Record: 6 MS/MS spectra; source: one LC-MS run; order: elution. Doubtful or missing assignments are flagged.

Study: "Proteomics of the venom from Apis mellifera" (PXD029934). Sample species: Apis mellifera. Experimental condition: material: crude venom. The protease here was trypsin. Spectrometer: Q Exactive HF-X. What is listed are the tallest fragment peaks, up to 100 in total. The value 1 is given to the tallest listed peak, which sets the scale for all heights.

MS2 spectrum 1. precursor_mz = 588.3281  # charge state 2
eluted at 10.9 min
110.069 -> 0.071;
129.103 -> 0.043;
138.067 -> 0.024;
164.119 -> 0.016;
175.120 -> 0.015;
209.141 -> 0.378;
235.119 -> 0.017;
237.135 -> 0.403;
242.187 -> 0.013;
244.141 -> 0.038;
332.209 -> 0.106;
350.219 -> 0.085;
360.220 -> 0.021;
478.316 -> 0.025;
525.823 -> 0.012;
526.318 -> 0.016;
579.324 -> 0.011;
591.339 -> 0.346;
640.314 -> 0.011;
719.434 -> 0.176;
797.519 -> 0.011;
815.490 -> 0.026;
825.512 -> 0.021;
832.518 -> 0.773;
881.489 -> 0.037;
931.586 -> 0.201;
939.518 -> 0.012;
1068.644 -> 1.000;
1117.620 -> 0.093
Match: HVIKP(+15.99)HIC(+57.02)R
Confidence: long shot, 35%
Other candidates: HVIKPH(+15.99)IC(+57.02)R (long shot, 30%)
The peaks do not settle the modification site.
Neutral mass: 1174.642 Da
Fragment assignments for the first candidate: [(110.069, "imm. H"), (175.120, "y1"), (209.141, "a2"), (237.135, "b2"), (332.209, "b3-H2O"), (350.219, "b3"), (478.316, "b4"), (579.324, "p-H2O^2"), (939.518, "y7")]

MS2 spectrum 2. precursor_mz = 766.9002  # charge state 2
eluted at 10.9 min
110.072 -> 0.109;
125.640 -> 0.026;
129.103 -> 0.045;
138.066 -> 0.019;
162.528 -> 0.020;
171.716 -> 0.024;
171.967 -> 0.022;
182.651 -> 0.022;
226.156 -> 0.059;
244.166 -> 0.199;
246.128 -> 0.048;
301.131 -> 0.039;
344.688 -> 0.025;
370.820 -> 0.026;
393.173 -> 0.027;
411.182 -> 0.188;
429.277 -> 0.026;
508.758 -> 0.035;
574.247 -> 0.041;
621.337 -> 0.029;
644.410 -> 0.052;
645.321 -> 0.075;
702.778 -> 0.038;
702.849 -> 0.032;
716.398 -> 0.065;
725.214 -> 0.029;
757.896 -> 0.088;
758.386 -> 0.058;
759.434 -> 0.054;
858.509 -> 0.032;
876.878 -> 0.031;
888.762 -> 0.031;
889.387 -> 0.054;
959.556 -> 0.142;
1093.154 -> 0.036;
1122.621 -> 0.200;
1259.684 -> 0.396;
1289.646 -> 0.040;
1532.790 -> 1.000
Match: C(+57.02)LHYTVDKSK(+57.02)PK
Confidence: toss-up, 60%
Other candidates: C(+57.02)LHYTVDK(+57.02)SKPK (long shot, 10%)
The peaks do not settle the modification site.
Neutral mass: 1531.786 Da
Fragment assignments for the first candidate: [(110.072, "imm. H"), (129.103, "y1-H2O"), (226.156, "y2-H2O"), (244.166, "y2"), (246.128, "a2"), (301.131, "HY internal"), (393.173, "b3-H2O"), (411.182, "b3"), (429.277, "y3"), (574.247, "b4"), (621.337, "y10-H2O^2"), (644.410, "y5"), (645.321, "b10^2"), (757.896, "p-H2O^2"), (758.386, "p-NH3^2"), (759.434, "y6"), (858.509, "y7"), (889.387, "b7"), (959.556, "y8"), (1122.621, "y9"), (1259.684, "y10"), (1289.646, "b10"), (1532.790, "p")]

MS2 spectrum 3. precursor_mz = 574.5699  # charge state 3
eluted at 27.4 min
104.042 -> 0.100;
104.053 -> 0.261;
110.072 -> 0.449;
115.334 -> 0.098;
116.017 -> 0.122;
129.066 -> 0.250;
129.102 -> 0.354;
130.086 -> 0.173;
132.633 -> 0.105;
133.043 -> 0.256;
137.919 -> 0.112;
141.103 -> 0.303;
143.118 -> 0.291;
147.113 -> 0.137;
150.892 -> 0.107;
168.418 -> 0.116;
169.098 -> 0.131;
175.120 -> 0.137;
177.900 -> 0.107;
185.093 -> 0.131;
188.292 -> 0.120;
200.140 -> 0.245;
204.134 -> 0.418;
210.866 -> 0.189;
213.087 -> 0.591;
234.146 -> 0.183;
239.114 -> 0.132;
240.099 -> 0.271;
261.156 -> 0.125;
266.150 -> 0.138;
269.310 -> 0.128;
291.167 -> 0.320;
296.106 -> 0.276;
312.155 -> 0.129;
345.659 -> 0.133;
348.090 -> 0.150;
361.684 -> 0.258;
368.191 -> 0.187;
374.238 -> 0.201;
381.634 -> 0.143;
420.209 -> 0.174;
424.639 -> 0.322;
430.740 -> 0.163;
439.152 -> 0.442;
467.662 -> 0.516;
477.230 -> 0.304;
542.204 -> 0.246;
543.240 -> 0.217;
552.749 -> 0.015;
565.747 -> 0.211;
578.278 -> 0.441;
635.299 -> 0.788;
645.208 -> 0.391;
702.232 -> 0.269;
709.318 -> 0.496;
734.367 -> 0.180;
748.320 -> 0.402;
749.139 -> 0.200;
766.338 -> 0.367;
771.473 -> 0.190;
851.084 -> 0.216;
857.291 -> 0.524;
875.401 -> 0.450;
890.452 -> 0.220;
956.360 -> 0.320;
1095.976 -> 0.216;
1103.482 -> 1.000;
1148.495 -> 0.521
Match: THDMC(+57.02)PDVMSAGE(+57.02)SK
Confidence: likely, 70%
Neutral mass: 1720.688 Da
Fragment assignments: [(104.053, "imm. M"), (110.072, "imm. H"), (129.102, "y1-H2O"), (130.086, "y1-NH3"), (133.043, "imm. C(cam)"), (147.113, "y1"), (234.146, "y2"), (239.114, "b2"), (312.155, "PDV internal"), (420.209, "y3"), (477.230, "y4"), (635.299, "y6"), (645.208, "b5"), (766.338, "y7"), (857.291, "b7"), (956.360, "b8")]

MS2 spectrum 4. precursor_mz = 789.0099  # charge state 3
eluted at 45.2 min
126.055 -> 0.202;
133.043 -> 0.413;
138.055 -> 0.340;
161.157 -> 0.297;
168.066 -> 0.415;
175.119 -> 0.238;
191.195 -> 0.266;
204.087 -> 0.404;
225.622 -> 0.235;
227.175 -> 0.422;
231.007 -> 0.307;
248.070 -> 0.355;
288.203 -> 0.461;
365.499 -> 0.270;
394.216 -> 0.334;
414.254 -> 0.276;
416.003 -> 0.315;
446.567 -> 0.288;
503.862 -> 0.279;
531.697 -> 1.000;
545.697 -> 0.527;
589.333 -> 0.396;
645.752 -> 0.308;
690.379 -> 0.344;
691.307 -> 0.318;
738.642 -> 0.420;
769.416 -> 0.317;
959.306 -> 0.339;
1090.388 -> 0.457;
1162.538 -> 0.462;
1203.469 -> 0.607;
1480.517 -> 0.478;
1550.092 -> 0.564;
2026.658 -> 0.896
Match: (+57.02)-C(+57.02)GGC(+57.02)C(+57.02)THSLLSC(+57.02)QPTATEIR
Confidence: long shot, 25%
Other candidates: C(+57.02)GGC(+57.02)C(+57.02)TH(+57.02)SLLSC(+57.02)QPTATEIR (long shot, 10%)
The peaks do not settle the modification site.
Neutral mass: 2364.008 Da
Fragment assignments for the first candidate: [(133.043, "imm. C(cam)"), (175.119, "y1"), (288.203, "y2"), (394.216, "y7^2"), (545.697, "b9^2"), (589.333, "y5"), (645.752, "b11^2"), (690.379, "y6"), (769.416, "y7-H2O"), (1090.388, "b9"), (1203.469, "b10")]

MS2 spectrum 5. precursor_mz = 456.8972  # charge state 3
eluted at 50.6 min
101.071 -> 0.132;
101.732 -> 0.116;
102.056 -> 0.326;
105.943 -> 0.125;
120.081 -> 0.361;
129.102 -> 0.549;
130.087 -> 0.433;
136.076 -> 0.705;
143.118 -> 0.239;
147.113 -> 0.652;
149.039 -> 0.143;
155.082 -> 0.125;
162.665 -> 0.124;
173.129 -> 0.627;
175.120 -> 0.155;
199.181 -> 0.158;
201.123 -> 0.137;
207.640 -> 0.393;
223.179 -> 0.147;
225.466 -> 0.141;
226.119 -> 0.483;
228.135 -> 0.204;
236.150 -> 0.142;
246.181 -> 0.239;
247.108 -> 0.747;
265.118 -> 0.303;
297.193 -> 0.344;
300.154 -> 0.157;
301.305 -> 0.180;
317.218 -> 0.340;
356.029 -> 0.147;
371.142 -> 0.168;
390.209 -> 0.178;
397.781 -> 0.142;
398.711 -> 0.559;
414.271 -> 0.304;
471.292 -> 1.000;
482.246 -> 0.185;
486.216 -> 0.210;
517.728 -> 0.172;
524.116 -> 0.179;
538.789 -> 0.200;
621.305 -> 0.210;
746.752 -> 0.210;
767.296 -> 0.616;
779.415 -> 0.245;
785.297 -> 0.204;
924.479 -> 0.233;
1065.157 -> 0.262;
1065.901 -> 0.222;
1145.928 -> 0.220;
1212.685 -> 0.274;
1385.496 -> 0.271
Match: EYLNNELGPAVK with a sodium ion in place of a proton (+21.982 Da); the site is not settled
Confidence: very likely, 90%
Neutral mass: 1367.670 Da
Fragment assignments: [(102.056, "a1"), (129.102, "y1-H2O"), (130.087, "y1-NH3"), (136.076, "imm. Y"), (147.113, "y1"), (207.640, "y4^2"), (226.119, "GPA internal"), (236.150, "y5^2"), (246.181, "y2"), (265.118, "a2"), (317.218, "y3"), (414.271, "y4"), (471.292, "y5"), (482.246, "y9^2"), (538.789, "y10^2"), (767.296, "b6-H2O")]

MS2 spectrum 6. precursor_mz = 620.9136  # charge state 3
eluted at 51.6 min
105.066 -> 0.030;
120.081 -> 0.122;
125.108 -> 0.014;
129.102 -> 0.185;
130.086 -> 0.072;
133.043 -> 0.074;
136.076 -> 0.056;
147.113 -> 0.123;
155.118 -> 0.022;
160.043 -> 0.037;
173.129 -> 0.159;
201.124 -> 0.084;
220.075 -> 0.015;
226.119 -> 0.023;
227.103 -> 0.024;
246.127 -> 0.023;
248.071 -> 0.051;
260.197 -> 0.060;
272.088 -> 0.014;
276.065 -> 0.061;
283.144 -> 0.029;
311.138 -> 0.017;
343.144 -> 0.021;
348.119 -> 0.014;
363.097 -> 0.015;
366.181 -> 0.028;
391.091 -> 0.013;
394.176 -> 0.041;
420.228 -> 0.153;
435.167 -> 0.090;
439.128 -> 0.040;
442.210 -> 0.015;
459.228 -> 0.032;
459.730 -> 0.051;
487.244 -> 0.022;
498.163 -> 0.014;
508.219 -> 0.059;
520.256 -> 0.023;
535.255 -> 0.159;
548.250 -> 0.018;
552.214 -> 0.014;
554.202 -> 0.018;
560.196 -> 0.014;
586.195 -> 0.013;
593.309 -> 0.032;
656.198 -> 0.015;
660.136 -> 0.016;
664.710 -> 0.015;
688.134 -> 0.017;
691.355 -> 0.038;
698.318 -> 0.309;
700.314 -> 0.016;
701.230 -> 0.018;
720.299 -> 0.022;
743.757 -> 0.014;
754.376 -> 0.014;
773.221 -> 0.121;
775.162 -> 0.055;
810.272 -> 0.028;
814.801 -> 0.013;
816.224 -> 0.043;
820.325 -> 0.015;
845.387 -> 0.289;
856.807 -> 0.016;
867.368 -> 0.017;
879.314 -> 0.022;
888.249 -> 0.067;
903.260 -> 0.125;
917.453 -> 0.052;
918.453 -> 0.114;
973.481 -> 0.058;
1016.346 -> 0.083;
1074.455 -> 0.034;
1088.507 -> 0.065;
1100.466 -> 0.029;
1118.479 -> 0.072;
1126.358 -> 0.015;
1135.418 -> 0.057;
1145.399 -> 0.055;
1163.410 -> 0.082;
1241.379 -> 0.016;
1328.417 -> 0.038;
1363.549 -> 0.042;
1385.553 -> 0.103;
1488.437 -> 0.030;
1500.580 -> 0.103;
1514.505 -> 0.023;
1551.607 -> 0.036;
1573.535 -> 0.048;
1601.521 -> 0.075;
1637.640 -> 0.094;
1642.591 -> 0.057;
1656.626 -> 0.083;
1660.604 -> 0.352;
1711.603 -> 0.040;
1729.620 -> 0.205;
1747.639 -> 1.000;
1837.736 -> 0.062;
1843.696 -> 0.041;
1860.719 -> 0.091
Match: LSC(+57.02)DC(+57.02)DDKFYDC(+57.02)LK plus a sodium ion in place of a proton (+21.982 Da), site not determined
Confidence: very likely, 90%
Neutral mass: 1859.719 Da
Fragment assignments: [(120.081, "imm. F"), (129.102, "y1-H2O"), (130.086, "y1-NH3"), (133.043, "imm. C(cam)"), (136.076, "imm. Y"), (147.113, "y1"), (173.129, "a2"), (201.124, "b2"), (220.075, "SC(+57.02)-CO internal"), (248.071, "SC(+57.02) internal"), (260.197, "y2"), (276.065, "C(+57.02)D internal"), (283.144, "FY-CO internal"), (311.138, "FY internal"), (343.144, "b3-H2O"), (363.097, "SC(+57.02)D internal"), (420.228, "y3"), (439.128, "YDC(+57.02) internal"), (487.244, "y7^2"), (535.255, "y4"), (552.214, "YDC(+57.02)L internal"), (586.195, "FYDC(+57.02) internal"), (698.318, "y5"), (773.221, "b6"), (845.387, "y6"), (888.249, "b7"), (973.481, "y7"), (1016.346, "b8"), (1088.507, "y8"), (1135.418, "a9"), (1145.399, "b9-H2O"), (1163.410, "b9"), (1385.553, "y10"), (1500.580, "y11"), (1573.535, "a12"), (1601.521, "b12"), (1642.591, "y12-H2O"), (1660.604, "y12"), (1729.620, "y13-H2O"), (1747.639, "y13"), (1860.719, "p")]